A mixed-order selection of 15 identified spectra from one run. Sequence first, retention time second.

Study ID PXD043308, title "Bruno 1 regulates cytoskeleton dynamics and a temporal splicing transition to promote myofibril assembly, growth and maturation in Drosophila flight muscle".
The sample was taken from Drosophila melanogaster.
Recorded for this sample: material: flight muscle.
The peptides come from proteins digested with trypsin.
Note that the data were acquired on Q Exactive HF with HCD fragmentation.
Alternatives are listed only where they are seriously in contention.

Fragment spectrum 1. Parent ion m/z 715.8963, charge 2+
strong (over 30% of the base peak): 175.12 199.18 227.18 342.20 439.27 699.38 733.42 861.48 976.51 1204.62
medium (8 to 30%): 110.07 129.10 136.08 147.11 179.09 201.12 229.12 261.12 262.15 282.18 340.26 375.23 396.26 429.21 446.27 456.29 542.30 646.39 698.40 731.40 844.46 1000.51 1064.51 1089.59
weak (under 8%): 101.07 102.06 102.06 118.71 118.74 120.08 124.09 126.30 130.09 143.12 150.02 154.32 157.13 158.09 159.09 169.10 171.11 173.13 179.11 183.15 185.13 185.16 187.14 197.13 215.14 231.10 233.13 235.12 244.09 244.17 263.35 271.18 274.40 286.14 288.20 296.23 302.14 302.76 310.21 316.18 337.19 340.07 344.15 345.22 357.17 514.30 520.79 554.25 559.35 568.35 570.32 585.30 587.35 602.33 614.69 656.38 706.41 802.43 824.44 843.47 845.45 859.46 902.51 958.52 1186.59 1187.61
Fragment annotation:
175.12	y1
262.15	y2
375.23	y3
446.27	y4
646.39	y6
733.42	y7
861.48	y8
976.51	y9
1089.59	y10
1204.62	y11
227.18	b2
342.20	b3
570.32	b5
158.09	y1-NH3
843.47	y8-H2O
844.46	y8-NH3
199.18	a2
157.13	internal-LA-CO
173.13	internal-SL-CO
185.13	internal-LA
201.12	internal-SL
229.12	internal-ID
244.09	internal-DQ
344.15	internal-DLD
101.07	immonium Q
Candidates:
1. LIDLDQSSLALSR (0.99)
tR = 58.2 min

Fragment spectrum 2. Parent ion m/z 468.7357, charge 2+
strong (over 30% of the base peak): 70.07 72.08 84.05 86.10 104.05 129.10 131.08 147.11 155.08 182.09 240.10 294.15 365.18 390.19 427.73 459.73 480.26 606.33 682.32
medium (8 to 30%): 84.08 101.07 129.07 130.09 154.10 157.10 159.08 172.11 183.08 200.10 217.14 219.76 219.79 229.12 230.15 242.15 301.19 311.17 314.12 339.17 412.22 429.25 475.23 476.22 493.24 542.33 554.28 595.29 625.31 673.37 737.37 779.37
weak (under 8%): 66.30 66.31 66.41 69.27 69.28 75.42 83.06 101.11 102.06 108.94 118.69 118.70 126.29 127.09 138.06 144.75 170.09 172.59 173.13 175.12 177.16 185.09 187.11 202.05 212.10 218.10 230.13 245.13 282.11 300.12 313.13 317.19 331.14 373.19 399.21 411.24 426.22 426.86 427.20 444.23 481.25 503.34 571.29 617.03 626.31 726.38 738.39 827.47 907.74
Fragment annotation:
147.11	y1
294.15	y2
365.18	y3
493.24	y4
606.33	y5
737.37	y6
200.10	b2
331.14	b3
444.23	b4
129.10	y1-H2O
130.09	y1-NH3
230.15	y2-CH4SO
301.19	y3-CH4SO
429.25	y4-CH4SO
475.23	y4-H2O
476.22	y4-NH3
542.33	y5-CH4SO
673.37	y6-CH4SO
182.09	b2-H2O
183.08	b2-NH3
313.13	b3-H2O
314.12	b3-NH3
426.22	b4-H2O
427.20	b4-NH3
554.28	b5-H2O
625.31	b6-H2O
101.07	a1
172.11	a2
459.73	precursor-H2O 2+
373.19	internal-MLQ
84.05	immonium Q-NH3
84.08	immonium K-NH3
86.10	immonium L/I
101.11	immonium K
104.05	immonium M
Candidates:
1. QAMLQAM(ox)K (0.99)
Probable second peptide in the scan: SAPSDYAAR, 2+, precursor 469.22. Ions: b2 159.08, y1 175.12, y3 317.19, y4 480.26, y5 595.29, y6 682.32, y7 779.37
tR = 27.8 min

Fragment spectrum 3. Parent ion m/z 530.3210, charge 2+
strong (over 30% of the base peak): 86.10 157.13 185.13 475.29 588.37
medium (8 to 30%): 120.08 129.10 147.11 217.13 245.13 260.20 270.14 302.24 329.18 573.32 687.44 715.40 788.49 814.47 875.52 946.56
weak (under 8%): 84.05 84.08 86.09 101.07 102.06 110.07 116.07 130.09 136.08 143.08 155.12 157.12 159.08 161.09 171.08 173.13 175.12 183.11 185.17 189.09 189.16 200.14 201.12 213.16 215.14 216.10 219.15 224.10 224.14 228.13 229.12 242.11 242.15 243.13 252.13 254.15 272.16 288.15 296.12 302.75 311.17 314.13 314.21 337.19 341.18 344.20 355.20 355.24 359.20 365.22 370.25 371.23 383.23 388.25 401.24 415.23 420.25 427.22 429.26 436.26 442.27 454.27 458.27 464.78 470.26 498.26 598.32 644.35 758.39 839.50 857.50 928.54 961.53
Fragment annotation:
147.11	y1
260.20	y2
388.25	y3
475.29	y4
588.37	y5
687.44	y6
788.49	y7
875.52	y8
946.56	y9
185.13	b2
272.16	b3
129.10	y1-H2O
130.09	y1-NH3
370.25	y3-H2O
371.23	y3-NH3
429.26	y8-H2O 2+
928.54	y9-H2O
464.78	y9-H2O 2+
254.15	b3-H2O
355.20	b4-H2O
454.27	b5-H2O
157.13	a2
159.08	internal-AS
161.09	internal-ST-CO
171.08	internal-ST-H2O
173.13	internal-TV-CO
183.11	internal-TV-H2O
185.17	internal-VI-CO
189.09	internal-ST
201.12	internal-TV
213.16	internal-VI
216.10	internal-SQ
242.15	internal-QL
270.14	internal-STV-H2O
288.15	internal-STV
311.17	internal-ISQ-H2O
314.21	internal-TVI
329.18	internal-ISQ
401.24	internal-STVI
442.27	internal-ISQL
84.05	immonium Q-NH3
84.08	immonium K-NH3
86.10	immonium L/I
101.07	immonium Q
Candidates:
1. LASTVISQLK (0.90)
tR = 45.9 min

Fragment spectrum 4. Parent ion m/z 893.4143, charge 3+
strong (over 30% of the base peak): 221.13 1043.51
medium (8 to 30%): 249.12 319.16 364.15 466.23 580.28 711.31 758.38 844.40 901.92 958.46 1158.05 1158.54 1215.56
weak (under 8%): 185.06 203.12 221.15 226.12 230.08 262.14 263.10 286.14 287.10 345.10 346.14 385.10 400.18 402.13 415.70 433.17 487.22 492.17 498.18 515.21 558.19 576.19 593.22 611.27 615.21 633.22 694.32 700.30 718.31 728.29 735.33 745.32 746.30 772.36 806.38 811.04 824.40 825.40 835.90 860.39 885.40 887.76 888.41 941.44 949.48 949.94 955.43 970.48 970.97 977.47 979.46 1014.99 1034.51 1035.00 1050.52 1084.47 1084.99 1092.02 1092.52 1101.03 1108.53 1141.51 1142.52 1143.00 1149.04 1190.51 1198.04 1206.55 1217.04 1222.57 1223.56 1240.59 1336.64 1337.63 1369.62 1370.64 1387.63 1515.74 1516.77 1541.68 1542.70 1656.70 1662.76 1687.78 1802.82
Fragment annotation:
262.14	y2
319.16	y3
466.23	y4
580.28	y5
711.31	y6
824.40	y7
955.43	y8
1084.47	y9
1240.59	y10
1387.63	y11
1515.74	y12
758.38	y12 2+
1687.78	y14
844.40	y14 2+
1802.82	y15
901.92	y15 2+
958.46	y16 2+
1014.99	y17 2+
1043.51	y18 2+
1101.03	y19 2+
1158.05	y20 2+
772.36	y20 3+
1215.56	y21 2+
249.12	b2
364.15	b3
593.22	b5
806.38	y7-H2O
1222.57	y10-H2O
1223.56	y10-NH3
1369.62	y11-H2O
1370.64	y11-NH3
835.90	y14-NH3 2+
949.94	y16-NH3 2+
1034.51	y18-H2O 2+
1035.00	y18-NH3 2+
1092.02	y19-H2O 2+
1092.52	y19-NH3 2+
1149.04	y20-H2O 2+
1206.55	y21-H2O 2+
346.14	b3-H2O
576.19	b5-NH3
633.22	b6-NH3
745.32	b7-H2O
746.30	b7-NH3
221.13	a2
230.08	internal-DN
263.10	internal-FD
286.14	internal-DGL
287.10	internal-NDG
345.10	internal-DND
400.18	internal-NDGL
402.13	internal-DNDG
492.17	internal-FDND
Candidates:
1. TFDNDGLIDGDKFREMLMNFGDK (0.99)
tR = 74.7 min

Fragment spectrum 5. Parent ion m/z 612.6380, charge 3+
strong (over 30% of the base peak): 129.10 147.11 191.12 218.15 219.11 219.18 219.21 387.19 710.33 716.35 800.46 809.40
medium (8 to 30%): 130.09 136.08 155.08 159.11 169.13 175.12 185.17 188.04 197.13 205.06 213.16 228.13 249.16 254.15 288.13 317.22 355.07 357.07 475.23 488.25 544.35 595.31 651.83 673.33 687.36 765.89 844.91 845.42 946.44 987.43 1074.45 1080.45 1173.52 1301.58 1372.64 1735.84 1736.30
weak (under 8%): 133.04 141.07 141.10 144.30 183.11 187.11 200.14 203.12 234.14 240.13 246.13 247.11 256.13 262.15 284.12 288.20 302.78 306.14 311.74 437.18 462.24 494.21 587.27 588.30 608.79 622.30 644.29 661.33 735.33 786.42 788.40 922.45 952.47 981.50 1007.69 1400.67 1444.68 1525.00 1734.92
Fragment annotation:
147.11	y1
218.15	y2
317.22	y3
159.11	y3 2+
544.35	y5
651.83	y11 2+
716.35	y12 2+
765.89	y13 2+
809.40	y14 2+
219.11	b2
306.14	b3
129.10	y1-H2O
130.09	y1-NH3
200.14	y2-H2O
288.13	b3-H2O
191.12	a2
387.19	internal-ASVE
133.04	immonium C(cam)
Candidates:
1. FASVETC(cam)RPEDVQVAK (0.99)
tR = 43.1 min

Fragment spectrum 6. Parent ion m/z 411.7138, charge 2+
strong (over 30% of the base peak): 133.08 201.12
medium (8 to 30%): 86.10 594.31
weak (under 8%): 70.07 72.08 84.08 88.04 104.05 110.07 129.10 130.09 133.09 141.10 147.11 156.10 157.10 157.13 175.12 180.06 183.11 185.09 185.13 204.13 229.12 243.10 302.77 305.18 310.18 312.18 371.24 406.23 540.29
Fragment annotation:
147.11	y1
204.13	y2
305.18	y3
406.23	y4
594.31	y6
229.12	b2
129.10	y1-H2O
130.09	y1-NH3
88.04	a1
201.12	a2
84.08	immonium K-NH3
86.10	immonium L/I
Candidates:
1. DISTTTGK (0.99)
tR = 20.8 min

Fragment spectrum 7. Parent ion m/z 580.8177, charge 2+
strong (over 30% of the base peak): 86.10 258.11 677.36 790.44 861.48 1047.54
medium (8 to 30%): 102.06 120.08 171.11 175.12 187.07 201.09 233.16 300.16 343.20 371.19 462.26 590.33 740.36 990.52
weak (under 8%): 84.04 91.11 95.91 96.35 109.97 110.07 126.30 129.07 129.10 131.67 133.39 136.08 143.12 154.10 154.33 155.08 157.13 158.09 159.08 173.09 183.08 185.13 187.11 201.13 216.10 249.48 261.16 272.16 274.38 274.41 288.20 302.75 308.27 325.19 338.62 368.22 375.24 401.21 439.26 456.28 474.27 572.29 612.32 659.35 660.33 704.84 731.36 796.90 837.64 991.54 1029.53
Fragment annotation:
175.12	y1
288.20	y2
375.24	y3
462.26	y4
590.33	y5
677.36	y6
790.44	y7
861.48	y8
990.52	y9
1047.54	y10
171.11	b2
300.16	b3
371.19	b4
158.09	y1-NH3
659.35	y6-H2O
660.33	y6-NH3
1029.53	y10-H2O
143.12	a2
272.16	a3
343.20	a4
157.13	internal-AI-CO
159.08	internal-GE-CO
173.09	internal-EA-CO
183.08	internal-EA-H2O
185.13	internal-AI
187.07	internal-GE
201.09	internal-EA
201.13	internal-IS
216.10	internal-SQ
258.11	internal-GEA
84.04	immonium E-H2O
86.10	immonium L/I
102.06	immonium E
Candidates:
1. IGEAISQSSIR (0.99)
tR = 40.8 min

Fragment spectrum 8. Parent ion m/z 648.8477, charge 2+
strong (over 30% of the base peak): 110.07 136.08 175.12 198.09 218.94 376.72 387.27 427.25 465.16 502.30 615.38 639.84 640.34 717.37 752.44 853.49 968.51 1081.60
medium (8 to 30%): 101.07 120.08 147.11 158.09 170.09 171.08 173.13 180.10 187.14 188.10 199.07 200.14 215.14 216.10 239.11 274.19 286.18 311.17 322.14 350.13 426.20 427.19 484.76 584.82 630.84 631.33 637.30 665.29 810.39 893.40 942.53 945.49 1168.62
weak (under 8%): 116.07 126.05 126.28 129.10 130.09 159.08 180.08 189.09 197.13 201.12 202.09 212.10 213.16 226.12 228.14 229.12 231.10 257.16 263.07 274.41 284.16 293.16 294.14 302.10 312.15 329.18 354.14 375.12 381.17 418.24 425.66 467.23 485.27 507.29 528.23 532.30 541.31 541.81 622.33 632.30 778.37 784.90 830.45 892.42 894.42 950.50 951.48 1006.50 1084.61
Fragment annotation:
175.12	y1
274.19	y2
387.27	y3
502.30	y4
615.38	y5
752.44	y6
376.72	y6 2+
853.49	y7
427.25	y7 2+
968.51	y8
484.76	y8 2+
1081.60	y9
541.31	y9 2+
584.82	y10 2+
216.10	b2
329.18	b3
158.09	y1-NH3
257.16	y2-NH3
485.27	y4-NH3
418.24	y7-H2O 2+
950.50	y8-H2O
951.48	y8-NH3
532.30	y9-H2O 2+
198.09	b2-H2O
199.07	b2-NH3
311.17	b3-H2O
312.15	b3-NH3
426.20	b4-H2O
427.19	b4-NH3
528.23	b5-NH3
665.29	b6-NH3
778.37	b7-NH3
892.42	b8-H2O
893.40	b8-NH3
101.07	a1
188.10	a2
639.84	precursor-H2O 2+
640.34	precursor-NH3 2+
173.13	internal-SI-CO
201.12	internal-SI
213.16	internal-LV
229.12	internal-ID
239.11	internal-TH
354.14	internal-DTH
110.07	immonium H
Candidates:
1. QSIDTHLDLVR (0.99)
tR = 46.8 min

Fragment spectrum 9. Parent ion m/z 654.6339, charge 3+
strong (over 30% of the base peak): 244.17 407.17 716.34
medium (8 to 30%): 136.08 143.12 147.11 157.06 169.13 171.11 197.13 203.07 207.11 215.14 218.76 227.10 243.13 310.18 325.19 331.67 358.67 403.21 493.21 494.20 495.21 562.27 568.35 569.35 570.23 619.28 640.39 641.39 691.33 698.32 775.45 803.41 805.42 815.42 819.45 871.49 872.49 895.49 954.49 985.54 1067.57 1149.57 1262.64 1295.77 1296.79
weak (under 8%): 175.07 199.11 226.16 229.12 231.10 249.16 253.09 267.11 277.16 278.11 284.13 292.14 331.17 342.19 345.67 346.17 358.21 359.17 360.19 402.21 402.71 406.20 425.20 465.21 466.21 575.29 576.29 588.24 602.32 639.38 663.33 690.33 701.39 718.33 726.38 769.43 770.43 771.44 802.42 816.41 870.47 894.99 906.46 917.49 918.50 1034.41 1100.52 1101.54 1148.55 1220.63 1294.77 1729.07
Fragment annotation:
147.11	y1
310.18	y2
425.20	y3
562.27	y4
619.28	y5
716.34	y6
358.67	y6 2+
815.42	y7
203.07	b2
1034.41	b10
698.32	y6-H2O
175.07	a2
284.13	internal-GPE
407.17	internal-PGHD
570.23	internal-PGHDY
136.08	immonium Y
Candidates:
1. SDGPEYNVDGLVPGHDYK (0.99)
tR = 51.5 min

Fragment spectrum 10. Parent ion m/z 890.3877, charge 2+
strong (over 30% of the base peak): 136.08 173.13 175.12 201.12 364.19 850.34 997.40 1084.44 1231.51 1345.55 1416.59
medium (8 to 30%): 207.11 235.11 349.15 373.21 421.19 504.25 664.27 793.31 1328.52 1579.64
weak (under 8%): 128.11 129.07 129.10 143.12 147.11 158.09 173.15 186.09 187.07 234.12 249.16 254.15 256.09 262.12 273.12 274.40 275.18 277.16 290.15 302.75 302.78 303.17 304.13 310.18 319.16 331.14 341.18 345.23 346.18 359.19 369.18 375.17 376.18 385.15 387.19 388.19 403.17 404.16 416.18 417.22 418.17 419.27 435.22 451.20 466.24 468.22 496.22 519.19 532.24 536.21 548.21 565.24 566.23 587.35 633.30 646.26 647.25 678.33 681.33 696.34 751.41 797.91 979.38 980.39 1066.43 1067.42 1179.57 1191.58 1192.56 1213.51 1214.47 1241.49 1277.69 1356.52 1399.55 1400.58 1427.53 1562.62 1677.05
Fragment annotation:
175.12	y1
290.15	y2
421.19	y3
536.21	y4
664.27	y5
793.31	y6
850.34	y7
997.40	y8
1084.44	y9
1231.51	y10
1345.55	y11
1416.59	y12
1579.64	y13
201.12	b2
364.19	b3
435.22	b4
696.34	b6
158.09	y1-NH3
273.12	y2-NH3
404.16	y3-NH3
519.19	y4-NH3
646.26	y5-H2O
647.25	y5-NH3
980.39	y8-NH3
1066.43	y9-H2O
1067.42	y9-NH3
1214.47	y10-NH3
1328.52	y11-NH3
1399.55	y12-NH3
1562.62	y13-NH3
346.18	b3-H2O
417.22	b4-H2O
532.24	b5-NH3
678.33	b6-H2O
173.13	a2
186.09	internal-AN
187.07	internal-GE
207.11	internal-YA-CO
234.12	internal-NF-CO
235.11	internal-YA
249.16	internal-IY-CO
262.12	internal-NF
277.16	internal-IY
349.15	internal-YAN
496.22	internal-YANF
136.08	immonium Y
Candidates:
1. SIYANFSFGEQDMDR (0.99)
tR = 62.0 min

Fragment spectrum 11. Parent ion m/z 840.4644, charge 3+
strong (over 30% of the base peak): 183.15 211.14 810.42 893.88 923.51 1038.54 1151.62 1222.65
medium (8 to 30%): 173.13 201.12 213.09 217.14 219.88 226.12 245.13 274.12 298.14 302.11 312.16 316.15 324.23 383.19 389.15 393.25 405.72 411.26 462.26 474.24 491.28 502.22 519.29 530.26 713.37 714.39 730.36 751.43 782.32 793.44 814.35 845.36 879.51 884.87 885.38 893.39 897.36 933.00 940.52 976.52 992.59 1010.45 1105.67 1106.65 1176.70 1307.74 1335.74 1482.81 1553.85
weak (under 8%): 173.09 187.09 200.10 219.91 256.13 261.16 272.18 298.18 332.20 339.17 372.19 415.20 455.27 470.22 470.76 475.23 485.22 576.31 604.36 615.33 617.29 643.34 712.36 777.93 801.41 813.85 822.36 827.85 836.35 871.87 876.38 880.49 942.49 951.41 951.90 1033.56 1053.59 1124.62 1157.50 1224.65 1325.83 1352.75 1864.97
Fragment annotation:
519.29	y5
713.37	y7
810.42	y8
405.72	y8 2+
923.51	y9
1038.54	y10
1151.62	y11
576.31	y11 2+
1222.65	y12
1335.74	y13
1482.81	y14
1553.85	y15
933.00	y18 2+
976.52	y19 2+
245.13	b2
455.27	b4
217.14	a2
298.18	internal-LSP
312.16	internal-PDV
324.23	internal-PLL
332.20	internal-AFL
383.19	internal-PDVA
411.26	internal-PLLS
643.34	internal-PDVAFL
Candidates:
1. LMPLLSPDVAFLAIDLPGHGLSSR (0.99)
tR = 82.7 min

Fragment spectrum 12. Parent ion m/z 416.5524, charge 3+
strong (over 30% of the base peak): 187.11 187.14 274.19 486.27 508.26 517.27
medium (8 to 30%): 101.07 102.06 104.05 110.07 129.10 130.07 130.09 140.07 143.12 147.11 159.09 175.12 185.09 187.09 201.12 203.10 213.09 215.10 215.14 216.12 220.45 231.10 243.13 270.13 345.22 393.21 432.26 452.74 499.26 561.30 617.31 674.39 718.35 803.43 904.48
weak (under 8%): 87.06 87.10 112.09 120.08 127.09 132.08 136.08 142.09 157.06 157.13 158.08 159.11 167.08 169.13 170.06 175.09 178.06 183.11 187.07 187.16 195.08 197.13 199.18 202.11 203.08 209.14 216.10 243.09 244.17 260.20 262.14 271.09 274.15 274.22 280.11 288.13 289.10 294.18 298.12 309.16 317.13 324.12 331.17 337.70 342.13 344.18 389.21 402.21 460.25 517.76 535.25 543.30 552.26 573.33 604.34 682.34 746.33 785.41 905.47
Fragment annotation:
147.11	y1
432.26	y3
561.30	y4
674.39	y5
337.70	y5 2+
803.43	y6
904.48	y7
452.74	y7 2+
215.14	b2
344.18	b3
129.10	y1-H2O
130.09	y1-NH3
130.07	y2-NH3 2+
785.41	y6-H2O
393.21	y6-H2O 2+
508.26	y8-H2O 2+
197.13	b2-H2O
187.14	a2
102.06	immonium E
112.09	immonium R-NH3
Candidates:
1. TLETELEREK (0.99)
tR = 39.7 min

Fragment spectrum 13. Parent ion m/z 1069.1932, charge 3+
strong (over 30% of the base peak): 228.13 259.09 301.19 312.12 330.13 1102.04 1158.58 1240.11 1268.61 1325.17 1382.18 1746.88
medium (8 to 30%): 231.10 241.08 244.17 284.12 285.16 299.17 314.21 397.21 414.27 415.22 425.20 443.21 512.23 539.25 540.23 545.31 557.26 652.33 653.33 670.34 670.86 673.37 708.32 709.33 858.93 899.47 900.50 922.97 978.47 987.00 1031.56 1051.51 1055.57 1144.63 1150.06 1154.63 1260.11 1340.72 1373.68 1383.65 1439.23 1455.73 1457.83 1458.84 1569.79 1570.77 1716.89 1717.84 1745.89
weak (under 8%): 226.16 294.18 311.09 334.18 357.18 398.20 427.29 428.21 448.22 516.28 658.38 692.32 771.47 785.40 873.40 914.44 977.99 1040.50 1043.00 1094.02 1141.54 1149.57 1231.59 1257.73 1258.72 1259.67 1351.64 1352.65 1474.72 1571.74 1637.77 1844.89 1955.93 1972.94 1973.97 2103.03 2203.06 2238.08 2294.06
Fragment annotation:
244.17	y2
301.19	y3
414.27	y4
545.31	y5
673.37	y6
899.47	y8
1055.57	y9
1154.63	y10
1340.72	y11
670.86	y11 2+
1455.73	y12
1569.79	y13
785.40	y13 2+
858.93	y14 2+
1844.89	y15
922.97	y15 2+
1972.94	y16
987.00	y16 2+
1051.51	y17 2+
2203.06	y18
1102.04	y18 2+
1158.58	y19 2+
1240.11	y20 2+
1268.61	y21 2+
1325.17	y22 2+
1382.18	y23 2+
259.09	b2
330.13	b3
443.21	b4
557.26	b5
670.34	b6
226.16	y2-H2O
914.44	y15-NH3 2+
1955.93	y16-NH3
977.99	y16-H2O 2+
978.47	y16-NH3 2+
1043.00	y17-NH3 2+
1149.57	y19-H2O 2+
1150.06	y19-NH3 2+
1231.59	y20-NH3 2+
1260.11	y21-NH3 2+
1373.68	y23-NH3 2+
241.08	b2-H2O
312.12	b3-H2O
425.20	b4-H2O
539.25	b5-H2O
540.23	b5-NH3
652.33	b6-H2O
653.33	b6-NH3
873.40	b8-NH3
231.10	a2
415.22	a4
228.13	internal-IN
285.16	internal-NLG
299.17	internal-AIN
334.18	internal-LGY
428.21	internal-EAIN
448.22	internal-NLGY
Candidates:
1. EEAINLGYLTEQQFNDWVRPEQMLGPK (0.99)
tR = 79.0 min

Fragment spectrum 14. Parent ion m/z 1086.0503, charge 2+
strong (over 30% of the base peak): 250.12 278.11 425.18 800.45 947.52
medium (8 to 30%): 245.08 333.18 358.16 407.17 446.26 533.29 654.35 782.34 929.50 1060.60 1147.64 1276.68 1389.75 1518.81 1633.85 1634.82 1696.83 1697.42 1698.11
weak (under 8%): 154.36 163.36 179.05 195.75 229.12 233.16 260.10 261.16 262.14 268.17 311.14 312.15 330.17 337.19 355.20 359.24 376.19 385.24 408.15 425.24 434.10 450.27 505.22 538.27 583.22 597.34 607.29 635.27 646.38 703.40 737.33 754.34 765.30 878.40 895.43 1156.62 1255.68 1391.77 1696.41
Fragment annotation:
262.14	y2
333.18	y3
446.26	y4
533.29	y5
646.38	y6
703.40	y7
800.45	y8
947.52	y9
1060.60	y10
1147.64	y11
1276.68	y12
1389.75	y13
1518.81	y14
1633.85	y15
278.11	b2
425.18	b3
538.27	b4
782.34	b6
895.43	b7
929.50	y9-H2O
260.10	b2-H2O
407.17	b3-H2O
408.15	b3-NH3
635.27	b5-H2O
765.30	b6-NH3
878.40	b7-NH3
250.12	a2
754.34	a6
229.12	internal-ID
233.16	internal-FI-CO
245.08	internal-DE
261.16	internal-FI
268.17	internal-PGL
311.14	internal-YF
355.20	internal-PGLS
358.16	internal-IDE
376.19	internal-FID
385.24	internal-LSLA
Candidates:
1. NYFIDEIESIFPGLSLADK (0.99)
tR = 95.2 min

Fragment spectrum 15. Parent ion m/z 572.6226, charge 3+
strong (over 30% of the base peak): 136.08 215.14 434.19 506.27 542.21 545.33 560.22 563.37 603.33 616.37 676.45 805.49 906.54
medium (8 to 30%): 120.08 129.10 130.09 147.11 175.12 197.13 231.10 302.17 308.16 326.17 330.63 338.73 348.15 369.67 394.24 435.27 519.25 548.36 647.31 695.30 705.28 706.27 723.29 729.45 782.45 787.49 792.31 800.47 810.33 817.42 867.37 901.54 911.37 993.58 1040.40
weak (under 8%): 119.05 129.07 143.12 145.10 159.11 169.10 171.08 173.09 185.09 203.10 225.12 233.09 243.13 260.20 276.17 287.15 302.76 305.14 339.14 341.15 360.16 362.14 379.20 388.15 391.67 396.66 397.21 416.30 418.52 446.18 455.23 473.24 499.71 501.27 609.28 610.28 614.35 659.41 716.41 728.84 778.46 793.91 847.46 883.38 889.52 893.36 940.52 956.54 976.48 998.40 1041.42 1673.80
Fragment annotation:
147.11	y1
260.20	y2
416.30	y3
563.37	y4
676.45	y5
338.73	y5 2+
805.49	y6
906.54	y7
993.58	y8
793.91	y12 2+
446.18	b3
560.22	b4
723.29	b5
362.14	b5 2+
810.33	b6
911.37	b7
1040.40	b8
728.84	b11 2+
129.10	y1-H2O
130.09	y1-NH3
787.49	y6-H2O
394.24	y6-H2O 2+
889.52	y7-NH3
542.21	b4-H2O
705.28	b5-H2O
706.27	b5-NH3
792.31	b6-H2O
396.66	b6-H2O 2+
893.36	b7-H2O
695.30	a5
883.38	a7
203.10	internal-TE-CO
215.14	internal-EL-CO
225.12	internal-EL-H2O
231.10	internal-TE
243.13	internal-EL
120.08	immonium F
136.08	immonium Y
Candidates:
1. EC(cam)RNYSTELFRLK (0.99)
tR = 47.5 min